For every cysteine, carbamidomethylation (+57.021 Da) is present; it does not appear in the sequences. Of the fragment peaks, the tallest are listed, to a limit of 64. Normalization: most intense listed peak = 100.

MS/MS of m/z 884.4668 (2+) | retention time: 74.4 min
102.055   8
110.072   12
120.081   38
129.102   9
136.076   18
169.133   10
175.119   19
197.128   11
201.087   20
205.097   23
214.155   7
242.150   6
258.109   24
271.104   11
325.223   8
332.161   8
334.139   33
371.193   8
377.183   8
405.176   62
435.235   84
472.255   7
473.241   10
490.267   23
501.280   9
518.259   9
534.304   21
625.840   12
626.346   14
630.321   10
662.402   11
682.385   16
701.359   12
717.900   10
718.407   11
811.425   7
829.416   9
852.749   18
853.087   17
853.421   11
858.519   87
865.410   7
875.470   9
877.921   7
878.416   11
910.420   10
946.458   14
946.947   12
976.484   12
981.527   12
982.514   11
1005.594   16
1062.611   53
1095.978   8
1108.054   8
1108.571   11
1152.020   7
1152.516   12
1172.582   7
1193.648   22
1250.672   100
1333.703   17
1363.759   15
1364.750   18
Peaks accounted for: 175.119 [y(1)+ +R], 435.235 [y(3)+ +PY], 534.304 [y(4)+ +V], 662.402 [y(5)+ +K], 858.519 [y(7)+ +PV], 1005.594 [y(8)+ +F], 1062.611 [y(9)+ +G], 1193.648 [y(10)+ +M], 1250.672 [y(11)+ +G], 625.840 [y(11)++], 1363.759 [y(12)+ +I], 682.385 [y(12)++], 717.900 [y(13)++ +A], 205.097 [b(2)+ +FG], 334.139 [b(3)+ +E], 405.176 [b(4)+ +A], 518.259 [b(5)+ +I], 910.420 [b(9)+], 1333.703 [b(13)+], 377.183 [a(4)+], 490.267 [a(5)+], 875.470 [precursor-H2O++], 169.133 [int PV-CO], 197.128 [int PV], 201.087 [int EA], 242.150 [int AIG], 258.109 [int GEA], 325.223 [int PVK], 371.193 [int GEAI], 102.055 [immonium E], 120.081 [immonium F], 136.076 [immonium Y], 626.346 [y(11)++ isotope], 718.407 [y(13)++ isotope]
Suggested sequence: FGEAIGMGFPVKVPYR
How sure: secure
Molecular formula: C84H126N20O20S
Calculated monoisotopic mass: 1766.9178 Da
Precursor mass error: +0.7 ppm
Intensity explained: 73%
Cleavages seen: 12 of 15
Source protein: General transcription factor II-I (GTF2I, P78347)
Protein's organism: Homo sapiens
Measured neutral mass: 1766.919 Da
Order not fixed by the main ion series: F1-G2, P10-V11, P14-Y15

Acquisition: The sample is from Homo sapiens. The sample: extract: whole proteome; method: triplex SILAC (light/medium/heavy), basic reversed-phase fractionation, Q Exactive; silac mix: light lenalidomide 1 uM, medium lenalidomide 10 uM, heavy DMSO; fraction: 04. The proteins were cleaved with trypsin. Spectra were acquired by HCD fragmentation.